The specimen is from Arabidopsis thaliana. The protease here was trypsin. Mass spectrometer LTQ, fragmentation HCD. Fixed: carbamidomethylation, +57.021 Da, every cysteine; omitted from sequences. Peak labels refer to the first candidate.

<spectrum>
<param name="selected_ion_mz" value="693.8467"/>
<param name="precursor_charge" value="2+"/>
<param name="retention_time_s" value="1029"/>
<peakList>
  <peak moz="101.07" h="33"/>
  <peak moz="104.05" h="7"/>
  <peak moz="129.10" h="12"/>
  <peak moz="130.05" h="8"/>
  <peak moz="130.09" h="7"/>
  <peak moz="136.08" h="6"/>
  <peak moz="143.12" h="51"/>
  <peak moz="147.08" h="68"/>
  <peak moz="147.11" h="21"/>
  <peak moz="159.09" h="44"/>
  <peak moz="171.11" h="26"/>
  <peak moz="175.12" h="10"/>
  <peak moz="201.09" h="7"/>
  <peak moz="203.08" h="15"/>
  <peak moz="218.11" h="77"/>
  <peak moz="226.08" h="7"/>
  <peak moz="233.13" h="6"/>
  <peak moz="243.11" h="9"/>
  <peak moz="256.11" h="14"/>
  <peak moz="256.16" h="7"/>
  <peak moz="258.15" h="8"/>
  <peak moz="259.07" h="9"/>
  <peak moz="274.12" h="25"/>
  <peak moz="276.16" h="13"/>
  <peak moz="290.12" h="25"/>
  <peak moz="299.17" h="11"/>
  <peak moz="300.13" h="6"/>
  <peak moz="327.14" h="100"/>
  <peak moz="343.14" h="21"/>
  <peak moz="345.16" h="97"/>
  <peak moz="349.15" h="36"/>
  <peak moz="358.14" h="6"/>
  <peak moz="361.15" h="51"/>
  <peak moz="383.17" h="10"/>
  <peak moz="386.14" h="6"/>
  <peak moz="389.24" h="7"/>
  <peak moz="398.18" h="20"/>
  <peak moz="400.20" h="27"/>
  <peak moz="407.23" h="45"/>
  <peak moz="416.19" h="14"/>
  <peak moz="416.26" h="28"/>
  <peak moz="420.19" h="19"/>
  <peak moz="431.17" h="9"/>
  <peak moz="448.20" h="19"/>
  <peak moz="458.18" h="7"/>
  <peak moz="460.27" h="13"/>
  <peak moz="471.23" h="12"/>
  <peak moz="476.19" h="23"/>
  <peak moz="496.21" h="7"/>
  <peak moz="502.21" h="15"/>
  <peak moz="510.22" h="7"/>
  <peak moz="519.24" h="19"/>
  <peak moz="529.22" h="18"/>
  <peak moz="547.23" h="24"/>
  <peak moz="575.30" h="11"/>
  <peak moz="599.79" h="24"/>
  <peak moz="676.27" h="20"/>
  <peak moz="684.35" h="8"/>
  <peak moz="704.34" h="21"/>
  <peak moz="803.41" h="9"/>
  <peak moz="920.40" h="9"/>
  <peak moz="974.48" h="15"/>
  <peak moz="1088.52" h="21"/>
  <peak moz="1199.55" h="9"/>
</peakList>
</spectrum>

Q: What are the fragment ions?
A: 147.11 y(1) | 276.16 y(2) | 389.24 y(3) | 460.27 y(4) | 575.30 y(5) | 704.34 y(6) | 803.41 y(7) | 974.48 y(9) | 1088.52 y(10) | 171.11 b(2) | 299.17 b(3) | 129.10 y(1)-H2O | 130.09 y(1)-NH3 | 258.15 y(2)-H2O | 1199.55 y(11)-NH3 | 599.79 y(11)-H2O(2+) | 143.12 a(2) | 101.07 immonium Q

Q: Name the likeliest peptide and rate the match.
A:
1) AVQNGNVEDAIEK	very high